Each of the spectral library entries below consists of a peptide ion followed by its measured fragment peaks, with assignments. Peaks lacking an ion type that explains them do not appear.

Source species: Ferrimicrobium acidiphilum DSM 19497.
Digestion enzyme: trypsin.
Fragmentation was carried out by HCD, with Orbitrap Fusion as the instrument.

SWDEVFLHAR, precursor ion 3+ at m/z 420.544
120.080 8 immonium F
159.091 11 immonium W
175.118 10 y1
192.111 6 y3^2
217.081 27 int. DE-CO
245.076 56 int. DE
246.123 65 a2
246.155 15 y2
248.653 6 y4^2
274.118 19 b2
302.115 3 int. WD
322.187 17 y5^2
344.145 21 int. DEV
366.189 4 y3-NH3
371.721 17 y6^2
383.215 46 y3
398.218 3 int. FLH
427.238 7 y7-H2O^2
436.243 4 y7^2
484.752 2 y8-H2O^2
493.756 24 y8^2
496.299 50 y4
578.285 6 y9-NH3^2
626.345 6 y5-NH3
643.368 100 y5
742.435 34 y6
871.474 5 y7
986.507 8 y8
Confidence in the match: 0.99

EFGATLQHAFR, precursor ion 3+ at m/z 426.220
120.081 64 immonium F
129.066 6 int. GA
175.119 14 y1
187.144 28 int. TL-CO
205.098 3 int. FG
212.103 13 int. GAT-H2O
215.139 8 int. TL
230.113 24 int. GAT
242.150 5 int. LQ
249.124 41 a2
259.108 48 b2-H2O
265.646 15 y4^2
316.129 16 b3-H2O
321.163 34 y5-NH3^2
322.187 13 y2
325.187 9 int. TLQ-H2O
329.675 9 y5^2
343.198 8 int. TLQ
386.217 30 y6^2
393.225 40 y3
436.741 66 y7^2
463.255 9 y8-H2O^2
472.259 19 y8^2
491.765 21 y9-H2O^2
500.770 82 y9^2
513.257 3 y4-NH3
530.283 89 y4
574.302 4 y10^2
641.318 19 y5-NH3
658.342 100 y5
771.427 30 y6
872.472 15 y7
Confidence in the match: 0.99

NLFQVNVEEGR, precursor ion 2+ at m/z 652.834
120.081 15 immonium F
175.119 17 y1
200.139 62 a2
228.134 28 b2
232.140 7 y2
361.184 8 y3
375.203 35 b3
475.265 22 a4
490.225 15 y4
503.259 9 b4
530.759 8 y9-NH3^2
539.270 12 y9^2
589.294 10 y5
703.339 69 y6
802.406 79 y7
930.465 91 y8
1077.531 100 y9
Confidence in the match: 0.99

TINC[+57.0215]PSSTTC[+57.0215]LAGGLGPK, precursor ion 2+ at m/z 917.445
187.144 11 a2
215.139 7 b2
244.166 2 y2
247.086 4 int. NC[+57.0215]-CO
275.081 12 int. NC[+57.0215]
301.188 6 y3
329.183 10 b3
414.271 1 y4
461.219 2 a4
471.205 1 b4-H2O
471.293 2 y5
489.214 8 b4
528.315 9 y6
599.353 8 y7
664.343 1 y14-H2O^2
673.344 19 y14^2
712.437 4 y8
744.355 3 y15-H2O^2
753.360 14 y15^2
810.381 3 y16^2
872.467 9 y9
973.515 14 y10
1074.563 12 y11
1161.594 13 y12
1248.627 11 y13
1327.668 5 y14-H2O
1345.679 100 y14
1505.709 11 y15
1602.729 2 y16-NH3
1619.750 7 y16
Confidence in the match: 0.99